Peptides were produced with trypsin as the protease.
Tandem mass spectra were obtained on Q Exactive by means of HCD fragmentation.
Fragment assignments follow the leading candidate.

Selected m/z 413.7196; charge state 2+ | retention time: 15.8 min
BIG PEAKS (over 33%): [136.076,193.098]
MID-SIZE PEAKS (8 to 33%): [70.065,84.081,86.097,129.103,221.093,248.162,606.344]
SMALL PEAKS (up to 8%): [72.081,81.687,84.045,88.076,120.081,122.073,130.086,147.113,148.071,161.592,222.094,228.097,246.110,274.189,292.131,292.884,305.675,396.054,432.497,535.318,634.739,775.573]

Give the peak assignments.
imm. K-17	84.081
imm. L/I	86.097
y(1)-18	129.103
y(1)-17	130.086
imm. Y	136.076
y(1)	147.113
a(2)	193.098
b(2)	221.093
int. ASS-18	228.097
int. ASS	246.110
y(2)	248.162
b(3)	292.131
y(5)	535.318
y(6)	606.344

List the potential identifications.
GYASSITK, highly likely, 95%

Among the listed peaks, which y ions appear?
y1, y2, y5 and y6.

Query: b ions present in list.
b2 and b3.

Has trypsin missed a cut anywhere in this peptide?
No missed cleavages.